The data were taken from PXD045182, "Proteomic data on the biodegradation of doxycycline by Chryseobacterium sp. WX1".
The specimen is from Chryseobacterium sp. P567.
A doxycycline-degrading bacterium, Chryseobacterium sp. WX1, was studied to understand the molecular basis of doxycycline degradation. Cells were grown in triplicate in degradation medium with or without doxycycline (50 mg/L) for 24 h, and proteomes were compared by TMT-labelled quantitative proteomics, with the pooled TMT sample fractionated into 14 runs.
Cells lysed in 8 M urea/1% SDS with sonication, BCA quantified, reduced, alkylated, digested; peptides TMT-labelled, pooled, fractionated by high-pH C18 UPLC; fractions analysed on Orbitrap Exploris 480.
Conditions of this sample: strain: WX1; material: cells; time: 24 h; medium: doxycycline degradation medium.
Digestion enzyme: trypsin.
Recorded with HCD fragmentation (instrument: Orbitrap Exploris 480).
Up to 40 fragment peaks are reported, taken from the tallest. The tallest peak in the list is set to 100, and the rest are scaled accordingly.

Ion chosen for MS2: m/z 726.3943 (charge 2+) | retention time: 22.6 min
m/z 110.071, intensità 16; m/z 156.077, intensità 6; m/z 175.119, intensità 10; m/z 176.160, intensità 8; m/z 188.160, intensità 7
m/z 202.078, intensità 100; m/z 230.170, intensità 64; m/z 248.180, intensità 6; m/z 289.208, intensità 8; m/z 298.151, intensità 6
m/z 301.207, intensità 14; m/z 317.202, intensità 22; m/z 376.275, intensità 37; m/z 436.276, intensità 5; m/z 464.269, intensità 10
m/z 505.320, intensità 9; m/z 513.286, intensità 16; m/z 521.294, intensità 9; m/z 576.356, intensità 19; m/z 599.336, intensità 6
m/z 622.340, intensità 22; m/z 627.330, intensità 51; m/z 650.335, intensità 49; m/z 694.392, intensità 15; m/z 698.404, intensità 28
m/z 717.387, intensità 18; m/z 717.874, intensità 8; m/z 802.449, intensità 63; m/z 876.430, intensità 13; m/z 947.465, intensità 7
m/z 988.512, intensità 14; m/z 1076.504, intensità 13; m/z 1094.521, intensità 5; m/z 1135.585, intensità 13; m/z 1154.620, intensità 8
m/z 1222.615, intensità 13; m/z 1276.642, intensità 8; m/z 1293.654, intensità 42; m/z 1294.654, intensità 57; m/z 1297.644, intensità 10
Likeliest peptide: [TMT6plex]-SFGEPEAEK[TMT6plex], very strong
Formula: C59[13C]8H104N12[15N]2O21
Monoisotopic mass: 1450.7710 Da
Error: +2.1 ppm
Cleavages seen: 7 of 8
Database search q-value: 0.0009
Identified fragments:
m/z 110.071, intensità 16 (?); m/z 156.077, intensità 6 (?); m/z 175.119, intensità 10 (?); m/z 176.160, intensità 8 (?); m/z 188.160, intensità 7 (?)
m/z 202.078, intensità 100 (?); m/z 230.170, intensità 64 (cleaved tag); m/z 248.180, intensità 6 (?); m/z 289.208, intensità 8 (a1); m/z 298.151, intensità 6 (?)
m/z 301.207, intensità 14 (?); m/z 317.202, intensità 22 (b1); m/z 376.275, intensità 37 (y1); m/z 436.276, intensità 5 (a2); m/z 464.269, intensità 10 (b2)
m/z 505.320, intensità 9 (y2); m/z 513.286, intensità 16 (?); m/z 521.294, intensità 9 (b3); m/z 576.356, intensità 19 (y3); m/z 599.336, intensità 6 (?)
m/z 622.340, intensità 22 (a4); m/z 627.330, intensità 51 (?); m/z 650.335, intensità 49 (b4); m/z 694.392, intensità 15 (?); m/z 698.404, intensità 28 (?)
m/z 717.387, intensità 18 (parent-H2O++); m/z 717.874, intensità 8 (parent-NH3++); m/z 802.449, intensità 63 (y5); m/z 876.430, intensità 13 (b6); m/z 947.465, intensità 7 (b7)
m/z 988.512, intensità 14 (y7); m/z 1076.504, intensità 13 (b8); m/z 1094.521, intensità 5 (?); m/z 1135.585, intensità 13 (y8); m/z 1154.620, intensità 8 (?)
m/z 1222.615, intensità 13 (?); m/z 1276.642, intensità 8 (?); m/z 1293.654, intensità 42 (?); m/z 1294.654, intensità 57 (?); m/z 1297.644, intensità 10 (?)